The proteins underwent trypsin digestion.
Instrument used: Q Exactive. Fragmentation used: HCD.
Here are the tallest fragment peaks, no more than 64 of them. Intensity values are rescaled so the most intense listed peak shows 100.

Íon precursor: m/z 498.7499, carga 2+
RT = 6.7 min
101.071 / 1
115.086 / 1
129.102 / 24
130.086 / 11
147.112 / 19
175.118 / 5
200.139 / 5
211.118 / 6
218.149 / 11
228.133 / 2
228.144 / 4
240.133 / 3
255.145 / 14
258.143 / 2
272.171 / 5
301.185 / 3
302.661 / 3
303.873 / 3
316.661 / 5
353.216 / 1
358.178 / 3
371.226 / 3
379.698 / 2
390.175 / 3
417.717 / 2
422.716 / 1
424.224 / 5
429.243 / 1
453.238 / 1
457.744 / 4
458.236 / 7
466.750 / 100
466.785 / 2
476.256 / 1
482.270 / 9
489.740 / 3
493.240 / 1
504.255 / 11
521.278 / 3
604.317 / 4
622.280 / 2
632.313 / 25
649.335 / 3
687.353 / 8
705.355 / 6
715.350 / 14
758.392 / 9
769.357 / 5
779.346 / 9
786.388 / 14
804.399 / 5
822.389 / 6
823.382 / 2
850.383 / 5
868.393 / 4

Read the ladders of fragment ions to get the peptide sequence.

With a charge of 2+, the precursor at m/z 498.7499 amounts to 995.485 Da as a neutral molecule.

From the C-terminus, the y series, with water plus one proton (19.018) as its origin:
y1 147.112: +128.094 = K
y2 218.149: +71.037 = A
y4 493.240: +275.091 = a gap that may be M(+15.99) + Q (this step gives no order)
y5 622.280: +129.040 = E
y6 769.357: +147.077 = F
Spacing between the final y ion and MH+: 227.14 = a gap that may be A + R, or L/I + N, or Q + V (this step gives no order)

b series | from N-terminus | start H+ (1.007):
b2 228.144: +227.137 = a gap that may be A + R, or L/I + N, or Q + V (this step gives no order)
b4 504.255: +276.111 = a gap that may be E + F (this step gives no order)
b5 632.313: +128.058 = Q
b6 779.346: +147.033 = M(+15.99)
b7 850.383: +71.037 = A
Beyond the last b ion, up to the whole peptide (MH+, less water): 128.10 = K

Result: <227.137>FEQM[Oxidation]AK, incomplete where a mass is shown.

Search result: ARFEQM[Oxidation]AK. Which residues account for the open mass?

The gap of 227.137 is AR, calculated 227.138.
Peptide mass: 995.486 Da (calculated).

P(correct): 99%
Peak assignments:
101.07: Imm-Q
129.10: y1-H2O
130.09: y1-NH3
147.11: y1
200.14: y2-H2O
211.12: b2-NH3
218.15: y2
228.14: b2
301.19: y3-CH4SO
316.66: b5++
390.18: b6++
429.24: y4-CH4SO
466.75: p-CH4SO++
489.74: p-H2O++
493.24: y4
504.26: b4
604.32: a5
622.28: y5
632.31: b5
705.36: y6-CH4SO
715.35: b6-CH4SO
769.36: y6
779.35: b6
786.39: b7-CH4SO
822.39: a7
850.38: b7